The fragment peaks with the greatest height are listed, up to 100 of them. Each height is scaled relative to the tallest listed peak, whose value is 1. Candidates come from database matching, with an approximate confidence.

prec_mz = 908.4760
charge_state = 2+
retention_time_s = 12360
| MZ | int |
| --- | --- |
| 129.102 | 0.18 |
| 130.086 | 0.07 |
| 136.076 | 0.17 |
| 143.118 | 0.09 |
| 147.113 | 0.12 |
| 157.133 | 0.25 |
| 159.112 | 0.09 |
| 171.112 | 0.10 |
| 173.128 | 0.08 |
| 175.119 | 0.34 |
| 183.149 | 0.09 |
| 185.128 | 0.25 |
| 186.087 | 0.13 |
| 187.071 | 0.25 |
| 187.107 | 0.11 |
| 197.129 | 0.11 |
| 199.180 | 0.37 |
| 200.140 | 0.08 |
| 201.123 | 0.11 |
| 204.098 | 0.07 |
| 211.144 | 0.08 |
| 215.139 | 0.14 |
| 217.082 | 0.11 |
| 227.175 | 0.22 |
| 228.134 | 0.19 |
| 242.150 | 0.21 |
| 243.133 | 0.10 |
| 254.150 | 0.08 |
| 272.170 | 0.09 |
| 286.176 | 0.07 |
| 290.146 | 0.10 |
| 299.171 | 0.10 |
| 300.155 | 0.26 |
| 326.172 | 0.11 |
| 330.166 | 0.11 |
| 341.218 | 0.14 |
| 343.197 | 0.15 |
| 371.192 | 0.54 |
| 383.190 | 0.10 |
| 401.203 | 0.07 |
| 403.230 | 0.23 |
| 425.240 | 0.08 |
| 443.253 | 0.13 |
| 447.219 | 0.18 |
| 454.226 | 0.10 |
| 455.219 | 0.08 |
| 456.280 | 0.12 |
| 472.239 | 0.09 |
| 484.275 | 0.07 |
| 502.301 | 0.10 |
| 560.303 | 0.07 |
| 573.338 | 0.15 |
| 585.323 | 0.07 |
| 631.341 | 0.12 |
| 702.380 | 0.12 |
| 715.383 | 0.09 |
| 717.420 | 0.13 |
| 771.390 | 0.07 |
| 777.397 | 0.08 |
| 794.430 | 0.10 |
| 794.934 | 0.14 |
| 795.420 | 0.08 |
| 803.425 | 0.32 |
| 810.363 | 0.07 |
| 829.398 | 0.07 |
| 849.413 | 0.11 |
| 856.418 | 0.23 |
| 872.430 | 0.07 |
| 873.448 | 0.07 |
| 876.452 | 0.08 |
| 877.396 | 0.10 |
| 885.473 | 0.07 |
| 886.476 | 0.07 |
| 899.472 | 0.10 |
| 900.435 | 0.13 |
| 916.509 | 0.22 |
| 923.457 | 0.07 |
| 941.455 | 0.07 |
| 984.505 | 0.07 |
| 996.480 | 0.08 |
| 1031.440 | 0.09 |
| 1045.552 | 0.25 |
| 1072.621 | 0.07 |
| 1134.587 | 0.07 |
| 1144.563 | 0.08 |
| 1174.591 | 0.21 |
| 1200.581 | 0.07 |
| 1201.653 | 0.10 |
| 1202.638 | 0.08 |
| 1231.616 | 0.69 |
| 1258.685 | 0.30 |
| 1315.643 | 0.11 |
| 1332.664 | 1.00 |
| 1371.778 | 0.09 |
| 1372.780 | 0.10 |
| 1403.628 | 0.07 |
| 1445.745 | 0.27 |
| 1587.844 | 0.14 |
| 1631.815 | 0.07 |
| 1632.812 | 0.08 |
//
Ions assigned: {"y1+ +R": 175.119, "y2+ +D": 290.146, "y3+ +L": 403.230, "y4+ +V": 502.301, "y5+ +A": 573.338, "y6+ +E": 702.380, "y7+ +T": 803.425, "y8+ +L": 916.509, "y9+ +E": 1045.552, "y10+ +E": 1174.591, "y11+ +G": 1231.616, "y12+ +T": 1332.664, "y13+ +I": 1445.745, "y15+ +GE": 1631.815, "b2+ +AL": 185.128, "b3+ +G": 242.150, "b4+ +E": 371.192, "b5+ +I": 484.275, "b6+ +T": 585.323, "b8+ +GE": 771.390, "b9+ +E": 900.435, "y12-NH3+": 1315.643, "a2+": 157.133, "a4+": 343.197, "a5+": 456.280, "a9+": 872.430, "precursor-H2O++": 899.472, "int. LG-CO": 143.118, "int. LG": 171.112, "int. GE": 187.071, "int. IT-H2O": 197.129, "int. IT": 215.139, "int. EI": 243.133, "int. LGE": 300.155, "int. GEIT": 401.203, "y15+ 13C": 1632.812}
Putative peptide: ALGEITGEELTEAVLDR (confidence 0.90)
PTMs: none | Calculated mass: 1814.9262 Da | Measured neutral mass: 1814.937 Da

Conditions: Recorded for this sample: organism: Synechococcus; treatment: uninfected. Digestion: trypsin. How were the spectra acquired? On Q Exactive, using HCD.